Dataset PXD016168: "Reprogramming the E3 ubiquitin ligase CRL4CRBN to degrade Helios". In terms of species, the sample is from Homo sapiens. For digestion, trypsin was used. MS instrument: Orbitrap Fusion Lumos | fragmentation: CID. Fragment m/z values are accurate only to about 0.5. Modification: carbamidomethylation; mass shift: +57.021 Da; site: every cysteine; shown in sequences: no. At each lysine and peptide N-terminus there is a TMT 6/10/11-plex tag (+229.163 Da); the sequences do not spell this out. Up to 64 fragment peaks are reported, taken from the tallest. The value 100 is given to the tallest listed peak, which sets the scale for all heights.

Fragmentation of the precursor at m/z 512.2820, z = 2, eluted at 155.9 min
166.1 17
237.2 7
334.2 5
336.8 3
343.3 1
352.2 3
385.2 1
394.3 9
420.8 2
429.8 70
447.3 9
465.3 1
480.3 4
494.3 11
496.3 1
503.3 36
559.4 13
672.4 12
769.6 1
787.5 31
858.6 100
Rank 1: ISELDAF, 0.99
Mods: only the fixed ones | Formula: C44[13C]4H75N8[15N]O15 | Precursor mass error: +0.7 ppm | Bonds covered: 5 of 6 | From protein: Proteasome activator complex subunit 1 (PSME1, Q06323) | Protein positions: 37-43 | Taxon: Homo sapiens | Residues the ladder does not order: S2-E3
Identified fragments: 166.1: y1 | 237.2: y2 | 334.2: y3-H2O | 343.3: b1 | 352.2: y3 | 447.3: y4-H2O | 465.3: y4 | 503.3: p-H2O 2+ | 559.4: b3 | 672.4: b4 | 769.6: b5-H2O | 787.5: b5 | 858.6: b6